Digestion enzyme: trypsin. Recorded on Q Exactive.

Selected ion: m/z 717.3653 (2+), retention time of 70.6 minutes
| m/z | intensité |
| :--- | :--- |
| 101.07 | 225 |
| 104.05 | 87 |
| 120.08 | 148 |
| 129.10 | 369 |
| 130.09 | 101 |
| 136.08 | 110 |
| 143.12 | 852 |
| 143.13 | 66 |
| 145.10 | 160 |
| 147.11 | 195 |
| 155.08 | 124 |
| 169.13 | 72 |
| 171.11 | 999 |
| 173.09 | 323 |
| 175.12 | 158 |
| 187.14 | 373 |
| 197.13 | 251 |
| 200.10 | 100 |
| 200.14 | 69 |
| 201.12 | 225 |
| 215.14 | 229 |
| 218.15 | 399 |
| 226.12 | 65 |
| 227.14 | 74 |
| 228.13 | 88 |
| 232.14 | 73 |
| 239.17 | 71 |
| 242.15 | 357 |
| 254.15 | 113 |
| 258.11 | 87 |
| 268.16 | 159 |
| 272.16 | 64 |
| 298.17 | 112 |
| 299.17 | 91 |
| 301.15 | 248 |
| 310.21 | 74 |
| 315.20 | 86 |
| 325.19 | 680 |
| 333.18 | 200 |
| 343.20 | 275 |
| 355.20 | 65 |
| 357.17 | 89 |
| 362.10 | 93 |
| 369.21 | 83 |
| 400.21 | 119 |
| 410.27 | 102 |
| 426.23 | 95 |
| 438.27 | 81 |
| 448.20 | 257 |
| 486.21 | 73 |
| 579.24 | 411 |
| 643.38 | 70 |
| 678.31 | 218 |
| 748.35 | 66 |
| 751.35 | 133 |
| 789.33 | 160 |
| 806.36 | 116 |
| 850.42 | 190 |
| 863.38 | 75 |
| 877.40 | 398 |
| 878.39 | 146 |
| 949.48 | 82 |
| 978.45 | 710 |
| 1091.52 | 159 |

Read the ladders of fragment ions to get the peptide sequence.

The precursor, m/z 717.3653 with charge state 2+, has neutral mass 1432.716 Da.

Reading from the C-terminal end, the y series starts at water plus a proton (19.018):
y1 147.11: +128.09 = K
y2 218.15: +71.04 = A
y3 333.18: +115.03 = D
y4 448.20: +115.02 = D
y5 579.24: +131.04 = M
y6 678.31: +99.07 = V
y7 806.36: +128.05 = Q
y8 877.40: +71.04 = A
y9 978.45: +101.05 = T
Last y -> MH+ (whole peptide): 455.27 = a gap (residues unknown)

b-ion series, N-terminus onward, starting at 1.007 (a proton):
b2 171.11: +170.10 = a gap consistent with A + V, or G + L/I
b3 242.15: +71.04 = A
b4 343.20: +101.05 = T

Given the precursor mass, the b ion at 343.20 and the y ion at 978.45 break bonds that are 113.08 apart: L/I

What the steps support is <170.10>ATLTAQVMDDAK; they leave the rest open. Leu and Ile weigh the same, so both are written L.

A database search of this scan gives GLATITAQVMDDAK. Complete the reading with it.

GL accounts for the 170.10 gap (calc. 170.106).
The peptide's calculated mass is 1432.723 Da.

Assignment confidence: 0.99
Explained peaks:
101.07: imm. Q
104.05: imm. M
129.10: y1-18
130.09: y1-17
143.12: a2
145.10: internal AT-28
147.11: y1
155.08: internal AT-18
171.11: b2
173.09: internal AT
187.14: internal TI-28
197.13: internal TI-18
200.10: internal AQ
200.14: y2-18
201.12: y2-17
215.14: internal TI
218.15: y2
228.13: internal QV
242.15: b3
299.17: internal AQV
301.15: internal TAQ
315.20: a4
325.19: b4-18
333.18: y3
343.20: b4
362.10: internal MDD
400.21: internal TAQV
438.27: b5-18
448.20: y4
579.24: y5
678.31: y6
789.33: y7-17
806.36: y7
877.40: y8
978.45: y9